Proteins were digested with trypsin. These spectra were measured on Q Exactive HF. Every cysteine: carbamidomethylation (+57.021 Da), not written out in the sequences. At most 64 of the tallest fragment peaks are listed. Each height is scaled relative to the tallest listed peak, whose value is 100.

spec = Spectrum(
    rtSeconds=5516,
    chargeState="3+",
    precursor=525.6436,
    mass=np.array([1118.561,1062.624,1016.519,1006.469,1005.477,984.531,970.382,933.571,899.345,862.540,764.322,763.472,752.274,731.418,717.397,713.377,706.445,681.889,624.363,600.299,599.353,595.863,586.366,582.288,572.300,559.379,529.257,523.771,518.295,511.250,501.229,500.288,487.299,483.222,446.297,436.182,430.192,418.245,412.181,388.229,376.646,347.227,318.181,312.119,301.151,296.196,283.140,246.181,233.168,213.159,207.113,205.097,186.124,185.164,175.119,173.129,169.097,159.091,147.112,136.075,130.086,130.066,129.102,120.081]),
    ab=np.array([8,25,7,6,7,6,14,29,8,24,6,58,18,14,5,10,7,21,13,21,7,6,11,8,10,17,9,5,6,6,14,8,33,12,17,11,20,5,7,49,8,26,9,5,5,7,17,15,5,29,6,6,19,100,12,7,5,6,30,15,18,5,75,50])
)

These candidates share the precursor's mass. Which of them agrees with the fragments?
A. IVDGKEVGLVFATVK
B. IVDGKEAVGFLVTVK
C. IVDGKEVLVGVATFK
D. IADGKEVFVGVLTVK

Which one? B, IVDGKEAVGFLVTVK. The matched b and y ions number 10 for A, 16 for B, 8 for C and 7 for D.

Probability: 99%
Assignments: a2 at 185.164; y1-H2O at 129.102; y7 at 763.472; immonium F at 120.081; y1 at 147.112; y9 at 933.571; b2 at 213.159; y3 at 347.227; y10 at 1062.624; y8 at 862.540; y13²⁺ at 681.889; int. DGKE at 430.192; int. GK at 186.124; y1-NH3 at 130.086; y5 at 559.379; y4 at 446.297; y2 at 246.181; y14²⁺ at 731.418; y12²⁺ at 624.363; b7 at 713.377; int. GFL at 318.181; y6 at 706.445; int. GF at 205.097; y11²⁺ at 595.863; int. DGK at 301.151